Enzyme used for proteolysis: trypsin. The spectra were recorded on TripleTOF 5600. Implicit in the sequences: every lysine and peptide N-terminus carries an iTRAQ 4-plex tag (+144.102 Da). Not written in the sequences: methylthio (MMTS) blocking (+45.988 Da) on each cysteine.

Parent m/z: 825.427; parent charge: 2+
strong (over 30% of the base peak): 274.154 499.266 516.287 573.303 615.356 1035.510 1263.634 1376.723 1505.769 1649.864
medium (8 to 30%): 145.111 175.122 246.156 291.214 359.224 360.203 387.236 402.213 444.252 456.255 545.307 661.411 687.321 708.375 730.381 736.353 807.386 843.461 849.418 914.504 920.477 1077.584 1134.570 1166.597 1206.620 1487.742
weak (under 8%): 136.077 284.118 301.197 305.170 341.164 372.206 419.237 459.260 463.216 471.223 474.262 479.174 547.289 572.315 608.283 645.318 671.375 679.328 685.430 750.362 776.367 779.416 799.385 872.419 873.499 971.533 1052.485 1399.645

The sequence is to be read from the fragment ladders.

For the precursor at m/z 825.427 in charge state 2+, the neutral mass is 1648.839 Da.

From a start of water plus a proton (19.018), the y ions read from the C-terminal end:
y1 175.122: +156.104 = R
y3 419.237: +244.115 = a gap that fits F + P, or L/I + M (order open)
y4 516.287: +97.050 = P
y5 615.356: +99.069 = V
y6 730.381: +115.025 = D
y7 843.461: +113.080 = L/I
y8 914.504: +71.043 = A
y9 1077.584: +163.080 = Y
y10 1206.620: +129.036 = E
y11 1263.634: +57.014 = G
y12 1376.723: +113.089 = L/I
Beyond the last y ion, up to the whole peptide (MH+): 273.12 = E with the terminal +144.10

b series, reading in from the N-terminus, initial value a proton (1.007):
b1 274.154: +273.147 = E with the terminal +144.10
b2 387.236: +113.082 = L/I
b3 444.252: +57.016 = G
b4 573.303: +129.051 = E
b5 736.353: +163.050 = Y
b6 807.386: +71.033 = A
b7 920.477: +113.091 = L/I
b8 1035.510: +115.033 = D
b9 1134.570: +99.060 = V

These singly charged ions give only part of the sequence: ELGEYALDVP[gap 244.115]R. Read L as L or I.

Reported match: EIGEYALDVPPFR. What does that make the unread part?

- PF: calculated 244.121, observed 244.115
Peptide mass: 1648.858 Da (calculated).

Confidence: 99%
Fragment ions: 136.077 is Imm-Y; 175.122 is y1; 246.156 is a1; 274.154 is b1; 387.236 is b2; 402.213 is y3-NH3; 419.237 is y3; 444.252 is b3; 463.216 is int IGEY; 499.266 is y4-NH3; 516.287 is y4; 573.303 is b4; 615.356 is y5; 730.381 is y6; 736.353 is b5; 807.386 is b6; 843.461 is y7; 914.504 is y8; 920.477 is b7; 1035.510 is b8; 1077.584 is y9; 1134.570 is b9; 1206.620 is y10; 1263.634 is y11; 1376.723 is y12; 1649.864 is precursor